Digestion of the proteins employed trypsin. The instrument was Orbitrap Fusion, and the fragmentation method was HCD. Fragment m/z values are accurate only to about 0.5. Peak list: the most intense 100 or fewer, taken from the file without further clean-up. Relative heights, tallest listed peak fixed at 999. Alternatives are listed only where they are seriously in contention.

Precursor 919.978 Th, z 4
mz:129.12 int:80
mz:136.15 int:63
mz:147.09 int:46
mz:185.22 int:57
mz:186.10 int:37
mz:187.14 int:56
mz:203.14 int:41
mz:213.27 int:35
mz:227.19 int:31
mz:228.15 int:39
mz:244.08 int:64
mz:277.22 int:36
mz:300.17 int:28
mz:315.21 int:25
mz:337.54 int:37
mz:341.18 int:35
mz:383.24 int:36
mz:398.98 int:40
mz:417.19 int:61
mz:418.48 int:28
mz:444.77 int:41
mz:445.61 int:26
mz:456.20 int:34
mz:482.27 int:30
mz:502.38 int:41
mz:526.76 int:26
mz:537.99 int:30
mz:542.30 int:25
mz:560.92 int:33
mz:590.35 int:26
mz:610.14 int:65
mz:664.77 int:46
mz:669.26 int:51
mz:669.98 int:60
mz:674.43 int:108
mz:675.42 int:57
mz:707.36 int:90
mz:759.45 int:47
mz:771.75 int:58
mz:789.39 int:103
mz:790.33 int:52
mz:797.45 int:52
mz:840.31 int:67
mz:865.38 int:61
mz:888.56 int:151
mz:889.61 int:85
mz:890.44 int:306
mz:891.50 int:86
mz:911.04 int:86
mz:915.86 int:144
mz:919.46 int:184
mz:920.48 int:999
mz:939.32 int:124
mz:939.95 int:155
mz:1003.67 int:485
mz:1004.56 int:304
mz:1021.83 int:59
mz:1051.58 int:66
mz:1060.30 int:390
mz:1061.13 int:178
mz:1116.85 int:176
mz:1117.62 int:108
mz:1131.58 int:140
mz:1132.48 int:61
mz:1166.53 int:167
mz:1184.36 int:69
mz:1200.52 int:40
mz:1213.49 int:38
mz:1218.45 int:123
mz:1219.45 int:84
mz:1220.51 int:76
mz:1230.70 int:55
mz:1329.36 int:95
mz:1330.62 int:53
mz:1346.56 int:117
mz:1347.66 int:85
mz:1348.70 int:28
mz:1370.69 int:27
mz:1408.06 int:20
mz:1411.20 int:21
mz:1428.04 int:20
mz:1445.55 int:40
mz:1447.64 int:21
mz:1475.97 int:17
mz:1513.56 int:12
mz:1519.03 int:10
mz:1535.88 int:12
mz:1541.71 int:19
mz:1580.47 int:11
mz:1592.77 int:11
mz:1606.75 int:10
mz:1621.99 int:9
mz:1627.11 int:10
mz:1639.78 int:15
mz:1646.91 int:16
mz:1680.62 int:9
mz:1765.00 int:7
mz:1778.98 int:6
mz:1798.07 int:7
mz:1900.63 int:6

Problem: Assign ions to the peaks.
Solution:
b19++ or y9	1003.67
b20++	1060.30
b17++	890.44
b21++	1116.85
b11 or b22++	1166.53
b18++	939.95
y8	888.56
precursor-H2O++++	915.86
y11	1131.58
y12	1218.45
y13	1346.56
y6	674.43
y7	789.39
b20+++	707.36
y8 isotope	889.61
y13 isotope	1347.66
y12 isotope	1219.45
y1-H2O	129.12
b16++	840.31
y12++	610.14
y11 isotope	1132.48
y3	417.19
y6 isotope	675.42
y7 isotope	790.33
b7	797.45
y1	147.09
y8++	444.77
y9++	502.38
y14	1445.55
y12-H2O	1200.52
b4-H2O	383.24
y10++	537.99
b3	300.17
b10++	526.76
y15-NH3	1541.71
b17	1778.98

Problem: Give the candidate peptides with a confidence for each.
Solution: KGNTPLWLAANGGHFDVVQLLVQSGADVDAADNRK (confident)

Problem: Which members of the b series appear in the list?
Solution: b3, b7, b10, b16, b17, b18, b20 and b21.

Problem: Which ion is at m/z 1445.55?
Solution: The ion y14 gives the peak at m/z 1445.55; it corresponds to the last 14 residues (VQSGADVDAADNRK), charge 1+.